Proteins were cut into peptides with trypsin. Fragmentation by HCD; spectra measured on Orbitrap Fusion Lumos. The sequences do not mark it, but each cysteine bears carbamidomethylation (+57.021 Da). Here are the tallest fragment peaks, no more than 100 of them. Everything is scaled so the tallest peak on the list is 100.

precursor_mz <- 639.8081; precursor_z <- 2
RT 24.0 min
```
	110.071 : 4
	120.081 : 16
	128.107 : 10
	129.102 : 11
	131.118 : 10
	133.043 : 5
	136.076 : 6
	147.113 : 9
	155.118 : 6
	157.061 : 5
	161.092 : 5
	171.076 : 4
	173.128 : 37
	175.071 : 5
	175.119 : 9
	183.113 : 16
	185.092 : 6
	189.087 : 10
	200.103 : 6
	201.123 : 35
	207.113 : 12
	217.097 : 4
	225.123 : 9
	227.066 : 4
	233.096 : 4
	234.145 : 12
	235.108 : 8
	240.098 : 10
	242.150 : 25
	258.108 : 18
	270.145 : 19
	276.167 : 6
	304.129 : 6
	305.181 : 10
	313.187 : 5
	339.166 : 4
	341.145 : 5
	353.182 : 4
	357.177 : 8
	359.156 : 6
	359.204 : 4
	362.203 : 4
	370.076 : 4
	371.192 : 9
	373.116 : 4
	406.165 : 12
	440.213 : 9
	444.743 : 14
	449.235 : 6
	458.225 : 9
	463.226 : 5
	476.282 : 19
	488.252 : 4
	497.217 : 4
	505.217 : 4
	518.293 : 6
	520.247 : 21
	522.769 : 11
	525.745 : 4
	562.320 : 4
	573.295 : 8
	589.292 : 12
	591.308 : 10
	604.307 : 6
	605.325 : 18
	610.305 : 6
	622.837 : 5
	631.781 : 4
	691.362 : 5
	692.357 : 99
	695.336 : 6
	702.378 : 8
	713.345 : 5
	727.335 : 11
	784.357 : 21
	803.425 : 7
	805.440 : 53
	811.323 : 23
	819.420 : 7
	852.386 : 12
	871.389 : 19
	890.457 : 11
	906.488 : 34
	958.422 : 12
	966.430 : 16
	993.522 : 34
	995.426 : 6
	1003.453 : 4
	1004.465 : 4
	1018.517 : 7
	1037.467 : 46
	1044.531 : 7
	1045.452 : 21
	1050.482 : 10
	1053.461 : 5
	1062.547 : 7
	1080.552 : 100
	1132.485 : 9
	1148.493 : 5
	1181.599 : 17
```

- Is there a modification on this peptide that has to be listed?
  Yes, it bears deamidation on N7.

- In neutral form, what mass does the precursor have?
  1277.602 Da = 2 × (m/z − 1.00728).

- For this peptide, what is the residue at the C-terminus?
  Arginine (R).

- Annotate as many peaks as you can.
  - y1, 175.119
- y2, 276.167
- y4, 476.282
- y5, 591.308
- y6, 692.357
- y7, 852.386
- y8, 966.430
- y9, 1037.467
- b2, 242.150
- b3, 313.187
- b9, 1003.453
- y5-H2O, 573.295
- y10-NH3, 1148.493
- b2-NH3, 225.123
- immonium C(cam), 133.043
- b9 iso1, 1004.465

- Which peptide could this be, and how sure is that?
  LQANCTN[+0.9840]SITR, probability 0.99

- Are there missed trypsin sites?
  None.

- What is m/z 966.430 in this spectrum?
  Peak m/z 966.430 -> y8: the last 8 residues (NCTNSITR), charge 1+.

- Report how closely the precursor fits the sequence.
  Calculated m/z: 639.8090; error: -1.4 ppm.

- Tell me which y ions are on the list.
  y1, y2, y4, y5, y6, y7, y8 and y9.